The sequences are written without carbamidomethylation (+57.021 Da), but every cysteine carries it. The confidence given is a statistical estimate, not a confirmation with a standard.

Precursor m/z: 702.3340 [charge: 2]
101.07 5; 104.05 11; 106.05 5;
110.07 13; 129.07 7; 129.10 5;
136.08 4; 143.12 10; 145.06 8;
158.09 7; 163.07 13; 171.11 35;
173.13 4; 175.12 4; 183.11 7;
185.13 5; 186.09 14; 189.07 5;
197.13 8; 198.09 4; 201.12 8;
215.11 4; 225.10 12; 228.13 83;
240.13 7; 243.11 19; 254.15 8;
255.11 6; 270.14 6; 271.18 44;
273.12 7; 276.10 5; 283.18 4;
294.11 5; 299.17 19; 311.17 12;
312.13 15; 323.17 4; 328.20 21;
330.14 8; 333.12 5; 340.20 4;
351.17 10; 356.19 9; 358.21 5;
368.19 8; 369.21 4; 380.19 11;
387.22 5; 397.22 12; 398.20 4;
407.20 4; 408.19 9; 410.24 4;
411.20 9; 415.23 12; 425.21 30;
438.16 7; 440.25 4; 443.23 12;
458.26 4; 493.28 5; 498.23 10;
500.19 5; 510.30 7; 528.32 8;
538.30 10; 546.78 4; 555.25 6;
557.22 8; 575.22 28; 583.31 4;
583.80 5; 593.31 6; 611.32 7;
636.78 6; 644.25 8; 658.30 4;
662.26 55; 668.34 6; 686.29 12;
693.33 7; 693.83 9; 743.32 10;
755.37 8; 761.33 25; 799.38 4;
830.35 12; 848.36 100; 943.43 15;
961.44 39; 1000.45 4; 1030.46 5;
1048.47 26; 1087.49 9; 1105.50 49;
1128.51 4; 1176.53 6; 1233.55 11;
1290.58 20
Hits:
  LGGAGSISVSHSGMGS (99%)
Modifications: none
Formula: C56H94N18O22S
Precursor error: +1.7 ppm
Explained intensity: 76%
Source protein: Keratin, type II cytoskeletal 2 oral (KRT76, Q01546)
Protein positions: 585-600
Organism: Homo sapiens
Observed mass: 1402.653 Da
Order not shown by the fragments: S12-G13
Peaks accounted for: internal GA-CO 101.07, Imm-M 104.05, y1 106.05, Imm-H 110.07, internal GA 129.07, a2 143.12, y2-H2O 145.06, y2 163.07, b2 171.11, internal SI-CO 173.13, internal SI-H2O 183.11, internal GGA 186.09, internal GM 189.07, internal SI 201.12, internal SH 225.10, b3 228.13, internal GGAG 243.11, a4 271.18, internal GAGS 273.12, y3-H2O 276.10, y3 294.11, b4 299.17, internal SHS 312.13, a5 328.20, y4-H2O 333.12, b5 356.19, internal SISV 387.22, internal SVSH 411.20, a6 415.23, b6-H2O 425.21, y5 438.16, b6 443.23, b7-H2O 538.30, b13-H2O²⁺ 546.78, y6-H2O 557.22, y6 575.22, y15-H2O²⁺ 636.78, y7-H2O 644.25, y7 662.26, prec-H2O²⁺ 693.33, prec-H2O²⁺ 13C 693.83, y8-H2O 743.32, y8 761.33, y9-H2O 830.35, y9 848.36, y10-H2O 943.43, y10 961.44, y11-H2O 1030.46, y11 1048.47, y12-H2O 1087.49, y12 1105.50, y13 1176.53, y14 1233.55, y15 1290.58

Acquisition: Organism(s): Homo sapiens. Sample conditions: material: saliva; clinical group: healthy; fraction: 3. Fragment ions were generated by HCD.